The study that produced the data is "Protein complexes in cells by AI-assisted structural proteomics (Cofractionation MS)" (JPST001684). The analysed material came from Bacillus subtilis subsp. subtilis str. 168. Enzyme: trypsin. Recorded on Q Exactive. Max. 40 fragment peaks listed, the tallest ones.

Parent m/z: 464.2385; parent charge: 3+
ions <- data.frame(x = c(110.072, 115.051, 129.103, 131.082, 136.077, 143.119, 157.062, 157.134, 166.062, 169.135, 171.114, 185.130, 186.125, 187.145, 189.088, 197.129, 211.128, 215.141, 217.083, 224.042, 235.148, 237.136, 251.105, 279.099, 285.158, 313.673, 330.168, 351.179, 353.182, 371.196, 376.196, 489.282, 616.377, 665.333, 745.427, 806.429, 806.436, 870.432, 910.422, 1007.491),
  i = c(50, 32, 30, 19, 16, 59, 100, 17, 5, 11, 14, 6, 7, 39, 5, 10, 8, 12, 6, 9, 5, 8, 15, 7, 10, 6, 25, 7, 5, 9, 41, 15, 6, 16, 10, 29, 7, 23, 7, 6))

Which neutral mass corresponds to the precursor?
(m/z − 1.00728) × 3 = 1389.694 Da.

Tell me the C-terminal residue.
Arginine (R)

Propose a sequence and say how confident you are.
GLNVHPM(+15.99)HIGGSR 99%

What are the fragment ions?
- 143.12: a2
- 110.07: immonium H
- 376.20: y4
- 870.43: y8
- 489.28: y5
- 171.11: b2
- 285.16: b3
- 806.44: y8-CH4SO
- 351.18: internal NVH
- 1007.49: y9
- 313.67: y6++

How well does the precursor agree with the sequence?
The calculated m/z is 464.2385, so the error is +0.1 ppm.

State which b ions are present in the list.
b2 and b3.

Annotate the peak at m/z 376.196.
m/z 376.196, ion y4, the last 4 residues (GGSR), charge 1+.